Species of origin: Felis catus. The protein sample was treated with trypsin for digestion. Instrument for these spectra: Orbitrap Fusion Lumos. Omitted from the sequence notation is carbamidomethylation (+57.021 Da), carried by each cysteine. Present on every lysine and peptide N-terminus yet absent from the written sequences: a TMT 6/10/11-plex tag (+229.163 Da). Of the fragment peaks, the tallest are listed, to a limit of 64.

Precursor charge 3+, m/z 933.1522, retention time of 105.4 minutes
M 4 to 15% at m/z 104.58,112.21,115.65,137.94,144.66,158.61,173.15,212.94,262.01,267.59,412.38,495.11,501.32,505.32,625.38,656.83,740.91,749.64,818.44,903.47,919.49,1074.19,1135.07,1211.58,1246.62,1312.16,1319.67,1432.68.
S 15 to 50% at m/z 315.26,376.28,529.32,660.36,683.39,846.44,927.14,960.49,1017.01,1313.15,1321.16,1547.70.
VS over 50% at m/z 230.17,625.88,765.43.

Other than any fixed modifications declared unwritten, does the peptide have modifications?
None to report.

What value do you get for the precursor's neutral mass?
2796.435 Da [(m/z − 1.00728) × 3].

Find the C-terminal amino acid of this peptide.
Lysine (K).

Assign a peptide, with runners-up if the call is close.
LGEMWNNTAADDKQPYEK
Match confidence: 0.99

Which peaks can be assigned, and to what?
* 376.28 = y1
* 505.32 = y2
* 765.43 = y4
* 625.88 = y6^2
* 683.39 = y7^2
* 740.91 = y8^2
* 919.49 = y12^2
* 1135.07 = y15^2
* 529.32 = b3
* 660.36 = b4
* 846.44 = b5
* 960.49 = b6
* 1246.62 = b9
* 1432.68 = b11
* 1547.70 = b12
* 1017.01 = b14^2
* 1211.58 = b17^2
* 315.26 = a1
* 501.32 = a3
* 818.44 = a5
* 927.14 = parent-H2O^3
* 230.17 = intact tag

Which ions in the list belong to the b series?
b3, b4, b5, b6, b9, b11, b12, b14 and b17.

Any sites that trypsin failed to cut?
The enzyme failed to cut after K13, giving a count of 1.

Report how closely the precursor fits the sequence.
We calculate m/z 933.1526, so the error is -0.5 ppm.

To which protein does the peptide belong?
HMG box domain-containing protein (HMGB1, A0ABI7ZXN5), residues 129 to 146.